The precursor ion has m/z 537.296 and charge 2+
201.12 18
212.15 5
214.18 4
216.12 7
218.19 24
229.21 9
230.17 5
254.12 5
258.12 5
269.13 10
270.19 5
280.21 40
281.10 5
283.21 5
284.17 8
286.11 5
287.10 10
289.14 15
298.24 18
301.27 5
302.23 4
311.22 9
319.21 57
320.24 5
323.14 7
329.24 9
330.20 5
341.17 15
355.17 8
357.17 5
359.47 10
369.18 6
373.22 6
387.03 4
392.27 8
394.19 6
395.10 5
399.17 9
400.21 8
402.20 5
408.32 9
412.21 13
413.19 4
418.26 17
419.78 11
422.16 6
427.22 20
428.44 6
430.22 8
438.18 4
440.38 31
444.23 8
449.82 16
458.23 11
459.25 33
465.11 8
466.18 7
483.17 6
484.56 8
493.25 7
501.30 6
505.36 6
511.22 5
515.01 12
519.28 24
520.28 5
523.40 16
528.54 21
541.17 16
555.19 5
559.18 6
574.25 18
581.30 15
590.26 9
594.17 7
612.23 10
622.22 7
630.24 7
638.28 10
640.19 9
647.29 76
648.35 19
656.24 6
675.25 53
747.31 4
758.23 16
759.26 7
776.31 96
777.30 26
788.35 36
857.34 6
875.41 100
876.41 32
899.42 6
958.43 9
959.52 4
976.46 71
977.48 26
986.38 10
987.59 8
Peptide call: PTVEGATVTAK
Confidence: firm
Modified residues: none
Formula: C46H80N12O17
Intensity explained: 51%
Backbone bonds with an ion: 9 of 10
Species: Bacillus subtilis
Peptide ends: one end was not made by the enzyme
Stretches of unproven order: A10-K11
Annotation: 875.41 (y_9), 776.31 (y_8), 647.29 (y_7), 976.46 (y_10), 319.21 (y_3), 280.21 (b_3-H2O), 876.41 (y_9 M+1), 977.48 (y_10 M+1), 777.30 (y_8 M+1), 218.19 (y_2), 519.28 (y_5), 528.54 (prec-H2O++), 427.22 (b_4), 648.35 (y_7 M+1), 298.24 (b_3), 201.12 (y_2-NH3), 418.26 (y_4), 638.28 (b_7-H2O), 590.26 (y_6), 399.17 (a_4), 958.43 (y_10-H2O), 501.30 (y_5-H2O), 656.24 (b_7), 520.28 (y_5 M+1), 555.19 (b_6)

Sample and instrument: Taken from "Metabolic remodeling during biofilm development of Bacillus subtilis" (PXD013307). Biological source: Bacillus subtilis subsp. subtilis NCIB 3610 = ATCC 6051 = DSM 10. Sample conditions: strain: NCIB 3610; material: pellicle biofilm cells; time: 28 h. The sample was digested using trypsin. Fragmentation was done with HCD. Fragment tolerance: 0.5 m/z.